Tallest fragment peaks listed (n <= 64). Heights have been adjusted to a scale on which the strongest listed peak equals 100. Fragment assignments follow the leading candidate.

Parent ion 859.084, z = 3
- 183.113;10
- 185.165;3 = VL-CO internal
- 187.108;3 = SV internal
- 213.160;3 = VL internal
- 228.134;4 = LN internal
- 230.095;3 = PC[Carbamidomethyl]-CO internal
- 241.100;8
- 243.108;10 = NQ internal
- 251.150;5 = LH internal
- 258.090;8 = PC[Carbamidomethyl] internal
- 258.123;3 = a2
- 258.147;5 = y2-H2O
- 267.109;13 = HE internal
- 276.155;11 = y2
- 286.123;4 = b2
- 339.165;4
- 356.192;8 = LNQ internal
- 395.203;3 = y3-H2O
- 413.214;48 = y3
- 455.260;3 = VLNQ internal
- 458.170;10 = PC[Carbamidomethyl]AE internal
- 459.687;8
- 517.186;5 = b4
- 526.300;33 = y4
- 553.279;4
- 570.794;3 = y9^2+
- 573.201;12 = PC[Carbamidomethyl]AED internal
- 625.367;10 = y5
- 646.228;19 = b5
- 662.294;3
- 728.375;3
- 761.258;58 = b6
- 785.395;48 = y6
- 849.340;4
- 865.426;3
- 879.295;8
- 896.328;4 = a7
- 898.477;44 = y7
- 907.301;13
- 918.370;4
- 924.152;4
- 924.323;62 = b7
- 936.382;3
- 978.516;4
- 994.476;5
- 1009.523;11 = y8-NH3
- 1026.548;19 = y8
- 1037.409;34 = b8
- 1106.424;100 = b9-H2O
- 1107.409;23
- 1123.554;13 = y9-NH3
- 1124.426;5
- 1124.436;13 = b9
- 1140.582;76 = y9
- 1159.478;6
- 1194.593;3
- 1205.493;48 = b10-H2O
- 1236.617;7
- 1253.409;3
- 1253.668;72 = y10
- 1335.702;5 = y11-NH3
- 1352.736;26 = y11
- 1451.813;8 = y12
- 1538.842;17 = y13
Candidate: [Carbamidomethyl]-MPC[Carbamidomethyl]AEDYLSVVLNQLC[Carbamidomethyl]VLHEK 0.65; M[Carbamidomethyl]PC[Carbamidomethyl]AEDYLSVVLNQLC[Carbamidomethyl]VLHEK 0.10
Too few site-determining ions to place the modification firmly.
Precursor neutral mass: 2574.230 Da

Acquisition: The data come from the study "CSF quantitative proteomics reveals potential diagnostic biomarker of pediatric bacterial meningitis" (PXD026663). Source species: Homo sapiens. Sample details: material: cerebrospinal fluid. The protein sample was treated with trypsin for digestion. Instrument of acquisition: Q Exactive. Multiply charged fragments may be listed at their singly charged m/z, since the data were charge-deconvoluted.